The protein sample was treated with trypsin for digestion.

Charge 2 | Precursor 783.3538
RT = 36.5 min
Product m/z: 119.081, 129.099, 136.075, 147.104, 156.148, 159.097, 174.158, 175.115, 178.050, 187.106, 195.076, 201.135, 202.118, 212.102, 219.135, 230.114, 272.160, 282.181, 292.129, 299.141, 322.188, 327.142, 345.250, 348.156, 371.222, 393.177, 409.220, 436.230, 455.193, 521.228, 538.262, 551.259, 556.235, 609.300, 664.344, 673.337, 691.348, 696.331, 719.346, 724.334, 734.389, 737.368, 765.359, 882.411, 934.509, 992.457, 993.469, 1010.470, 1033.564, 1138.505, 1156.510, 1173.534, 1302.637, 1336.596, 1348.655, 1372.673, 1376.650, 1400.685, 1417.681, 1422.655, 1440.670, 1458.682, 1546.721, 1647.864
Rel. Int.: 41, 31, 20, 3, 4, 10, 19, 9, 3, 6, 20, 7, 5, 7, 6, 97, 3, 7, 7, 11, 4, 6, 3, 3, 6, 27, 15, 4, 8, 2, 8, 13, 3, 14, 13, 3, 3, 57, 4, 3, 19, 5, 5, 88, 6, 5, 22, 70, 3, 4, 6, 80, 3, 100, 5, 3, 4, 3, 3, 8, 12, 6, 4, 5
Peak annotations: y10 (1336.596), b2 (230.114), y7 (882.411), y9 (1173.534), y8 (1010.470), y6 (696.331), b3 (393.177), imm Y (136.075), y3 (409.220), y5 (609.300), int(QYY) (455.193), y4 (538.262), int(QY) (292.129), b2-H2O (212.102), y9-NH3 (1156.510), a2 (202.118), y8-H2O (992.457), y2 (322.188), b4 (556.235)
Best match: TQYYQWSAESFR 99%
Mods: none
Elemental formula: C72H96N18O22
Explained intensity: 63%
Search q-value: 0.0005
Measured neutral mass: 1564.693 Da